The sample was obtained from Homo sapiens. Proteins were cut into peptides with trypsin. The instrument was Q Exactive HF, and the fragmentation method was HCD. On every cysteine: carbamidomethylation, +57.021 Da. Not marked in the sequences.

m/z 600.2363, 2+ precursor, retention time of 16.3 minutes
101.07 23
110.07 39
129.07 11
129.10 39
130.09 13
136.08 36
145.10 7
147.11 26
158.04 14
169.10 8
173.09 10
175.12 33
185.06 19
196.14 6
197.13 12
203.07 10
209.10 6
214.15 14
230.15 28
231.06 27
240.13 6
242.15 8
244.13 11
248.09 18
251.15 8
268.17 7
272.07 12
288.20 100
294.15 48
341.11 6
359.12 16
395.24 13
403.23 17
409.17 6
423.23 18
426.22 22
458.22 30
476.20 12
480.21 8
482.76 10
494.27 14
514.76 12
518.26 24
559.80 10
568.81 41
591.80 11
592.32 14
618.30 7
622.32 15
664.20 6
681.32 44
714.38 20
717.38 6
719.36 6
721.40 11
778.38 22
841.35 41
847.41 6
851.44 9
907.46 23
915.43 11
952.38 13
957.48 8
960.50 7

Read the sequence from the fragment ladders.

The precursor's neutral mass is 1198.458 Da, given m/z 600.2363 and charge 2+.

y series (read from the C-terminus; start 19.018, water plus a proton):
y1 175.12: +156.10 = R
y2 288.20: +113.08 = L/I
y3 403.23: +115.03 = D
y4 518.26: +115.03 = D
y5 681.32: +163.06 = Y
y6 841.35: +160.03 = C(+57.02)
Between the last y ion and the whole peptide (MH+): 358.12 = unidentified residues

The b series is read from the N-terminus and starts from a proton (1.007):
b2 231.06: +230.05 = a gap consistent with D + D
b3 359.12: +128.06 = Q

Reading, N- to C-terminus: (230.05 Da)QCYDDLR (unresolved stretches are given as masses). Leu and Ile weigh the same, so both are written L.

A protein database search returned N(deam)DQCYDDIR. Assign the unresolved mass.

- N(deam)D: calculated 230.054, observed 230.05
Peptide mass: 1198.456 Da (calculated).

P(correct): 0.98
Fragment ions:
- y1, 175.12
- y2, 288.20
- y3, 403.23
- y4, 518.26
- y5, 681.32
- y6, 841.35
- b2, 231.06
- b3, 359.12
- y7-NH3, 952.38
- y7-H2O++, 476.20
- b3-H2O, 341.11
- b5-H2O, 664.20
- a2, 203.07
- immonium Q, 101.07
- immonium Y, 136.08